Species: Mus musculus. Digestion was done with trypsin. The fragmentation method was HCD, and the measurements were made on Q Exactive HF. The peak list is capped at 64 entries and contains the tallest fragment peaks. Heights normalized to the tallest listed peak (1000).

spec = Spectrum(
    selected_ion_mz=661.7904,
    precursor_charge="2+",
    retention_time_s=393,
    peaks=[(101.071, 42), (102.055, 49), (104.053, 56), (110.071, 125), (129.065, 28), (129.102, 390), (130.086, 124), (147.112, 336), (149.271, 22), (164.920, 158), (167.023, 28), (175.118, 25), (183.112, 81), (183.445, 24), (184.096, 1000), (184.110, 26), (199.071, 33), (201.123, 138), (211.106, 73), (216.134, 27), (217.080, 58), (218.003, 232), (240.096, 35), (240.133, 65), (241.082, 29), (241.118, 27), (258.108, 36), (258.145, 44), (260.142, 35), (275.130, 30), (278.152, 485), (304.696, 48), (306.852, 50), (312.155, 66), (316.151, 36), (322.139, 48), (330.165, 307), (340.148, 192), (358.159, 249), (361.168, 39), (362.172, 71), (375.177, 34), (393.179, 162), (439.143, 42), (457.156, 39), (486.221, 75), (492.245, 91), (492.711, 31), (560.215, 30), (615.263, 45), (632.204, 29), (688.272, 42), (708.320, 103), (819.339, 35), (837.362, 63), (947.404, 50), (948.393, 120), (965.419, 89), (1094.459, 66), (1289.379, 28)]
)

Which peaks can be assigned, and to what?
y1 +K 147.112
y2 +M 278.152
y3 +D 393.179
y4 +V 492.245
y6 +SE 708.320
y7 +E 837.362
y8 +Q 965.419
y9 +E 1094.459
b2 +K(+100.02)E 358.159
b3 +Q 486.221
b4 +E 615.263
y1-18 129.102
y1-17 130.086
y2-18 260.142
y8-18 947.404
y8-17 948.393
b2-18 340.148
a1 201.123
a2 330.165
internal ES-18 199.071
internal ES 217.080
internal EQ-18 240.096
internal EQ 258.108
internal SEV 316.151
immonium Q 101.071
immonium E 102.055
immonium M 104.053

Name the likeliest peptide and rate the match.
#1 K(+100.02)EQESEVDMK [99%]

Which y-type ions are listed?
y1, y2, y3, y4, y6, y7, y8 and y9.